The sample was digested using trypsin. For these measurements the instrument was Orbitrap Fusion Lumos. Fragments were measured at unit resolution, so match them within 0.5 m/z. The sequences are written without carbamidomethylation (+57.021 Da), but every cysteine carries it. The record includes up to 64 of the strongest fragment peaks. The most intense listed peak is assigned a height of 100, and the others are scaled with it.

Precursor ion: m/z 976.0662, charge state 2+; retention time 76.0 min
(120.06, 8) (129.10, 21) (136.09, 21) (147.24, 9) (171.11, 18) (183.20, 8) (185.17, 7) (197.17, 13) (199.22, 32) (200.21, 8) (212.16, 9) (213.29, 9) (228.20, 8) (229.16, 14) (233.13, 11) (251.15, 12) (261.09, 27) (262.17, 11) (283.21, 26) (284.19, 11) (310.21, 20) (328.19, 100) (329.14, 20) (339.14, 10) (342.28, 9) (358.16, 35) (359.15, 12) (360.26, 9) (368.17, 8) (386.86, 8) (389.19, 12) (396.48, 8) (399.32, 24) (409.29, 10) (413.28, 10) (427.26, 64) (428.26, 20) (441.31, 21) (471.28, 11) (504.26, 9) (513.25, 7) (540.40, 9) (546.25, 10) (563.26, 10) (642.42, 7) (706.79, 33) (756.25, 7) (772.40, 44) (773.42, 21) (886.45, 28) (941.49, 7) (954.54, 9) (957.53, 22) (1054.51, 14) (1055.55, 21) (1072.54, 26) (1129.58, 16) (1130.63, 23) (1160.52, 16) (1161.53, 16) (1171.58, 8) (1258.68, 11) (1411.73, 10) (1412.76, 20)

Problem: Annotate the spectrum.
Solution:
- 129.10: y1-H2O
- 136.09: Imm-Y
- 147.24: y1
- 171.11: a2
- 199.22: b2
- 261.09: y2
- 310.21: b3-H2O
- 328.19: b3
- 358.16: y3
- 359.15: y3 iso1
- 399.32: a4
- 409.29: b4-H2O
- 427.26: b4
- 428.26: b4 iso1
- 471.28: y4
- 540.40: b5
- 706.79: y13++
- 1129.58: y10
- 1411.73: y13

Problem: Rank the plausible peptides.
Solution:
1) VVEVIPGKPYVGLELPNK (99%)

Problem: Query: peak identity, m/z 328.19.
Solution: That's b3 at m/z 328.19, in other words the first 3 residues (VVE), charge 1+.

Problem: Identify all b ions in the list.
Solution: b2, b3, b4 and b5.

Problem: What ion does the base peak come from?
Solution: You are looking at b3 at m/z 328.19, which corresponds to the first 3 residues (VVE), charge 1+.

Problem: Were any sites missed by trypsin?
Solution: Zero missed sites.